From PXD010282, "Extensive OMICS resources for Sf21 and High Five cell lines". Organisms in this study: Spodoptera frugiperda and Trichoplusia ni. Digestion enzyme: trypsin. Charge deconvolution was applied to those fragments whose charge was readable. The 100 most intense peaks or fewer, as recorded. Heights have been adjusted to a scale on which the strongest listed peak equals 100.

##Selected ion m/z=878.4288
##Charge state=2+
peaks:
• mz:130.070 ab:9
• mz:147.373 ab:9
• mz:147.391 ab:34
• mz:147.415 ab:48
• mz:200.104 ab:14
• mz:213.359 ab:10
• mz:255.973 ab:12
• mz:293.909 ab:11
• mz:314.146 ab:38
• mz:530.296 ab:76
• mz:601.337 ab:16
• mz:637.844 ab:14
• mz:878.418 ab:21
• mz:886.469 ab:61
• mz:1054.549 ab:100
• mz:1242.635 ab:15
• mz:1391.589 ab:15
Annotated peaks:
  1054.549 y11
  530.296 y5
  886.469 y9
  314.146 b3
  601.337 y6
  1242.635 y13
  200.104 internal AQ
Best hit: NAQAESTPAPSTAPAQSK
Probability correct: 0.90
Mods: none | Error: -0.3 ppm | Intensity explained: 64% | Bonds covered: 6 of 17 | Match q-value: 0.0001 | Protein match: Calcyclin-binding protein (LOC113492383, A0A7E5VBK1) | Organism: Trichoplusia ni